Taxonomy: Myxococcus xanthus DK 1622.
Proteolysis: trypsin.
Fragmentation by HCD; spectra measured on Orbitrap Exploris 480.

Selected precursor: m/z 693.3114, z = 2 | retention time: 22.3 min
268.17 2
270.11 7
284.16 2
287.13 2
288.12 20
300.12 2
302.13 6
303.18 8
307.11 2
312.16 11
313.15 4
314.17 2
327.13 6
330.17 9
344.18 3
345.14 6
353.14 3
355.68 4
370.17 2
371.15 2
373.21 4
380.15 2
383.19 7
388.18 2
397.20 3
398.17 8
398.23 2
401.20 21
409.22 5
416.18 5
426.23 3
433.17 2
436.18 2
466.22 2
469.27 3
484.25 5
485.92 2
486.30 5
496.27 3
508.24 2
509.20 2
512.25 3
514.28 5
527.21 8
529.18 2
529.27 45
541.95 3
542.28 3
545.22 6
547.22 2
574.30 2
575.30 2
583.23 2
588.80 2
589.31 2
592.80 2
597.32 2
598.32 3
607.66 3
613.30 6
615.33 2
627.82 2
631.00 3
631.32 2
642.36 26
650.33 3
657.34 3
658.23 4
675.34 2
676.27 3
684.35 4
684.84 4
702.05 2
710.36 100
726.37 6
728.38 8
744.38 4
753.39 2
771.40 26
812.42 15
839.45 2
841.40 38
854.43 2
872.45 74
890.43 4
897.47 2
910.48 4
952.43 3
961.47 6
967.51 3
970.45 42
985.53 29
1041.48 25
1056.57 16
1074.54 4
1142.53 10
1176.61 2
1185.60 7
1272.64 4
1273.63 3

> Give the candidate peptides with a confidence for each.
* GGETAEMPGFYAR, firm

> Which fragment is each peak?
GET-H2O internal = 270.11 | GET internal = 288.12 | ETA internal = 302.13 | b4-H2O = 327.13 | b4 = 345.14 | y6^2 = 355.68 | a5 = 388.18 | b5-H2O = 398.17 | y3 = 409.22 | b5 = 416.18 | TAEM internal = 433.17 | b6-H2O = 527.21 | b6 = 545.22 | y6 = 710.36 | y7 = 841.40 | y8-H2O = 952.43 | y8 = 970.45 | y9 = 1041.48 | y10 = 1142.53

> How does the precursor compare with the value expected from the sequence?
Against the calculated m/z of 693.3114, the error is +0.1 ppm.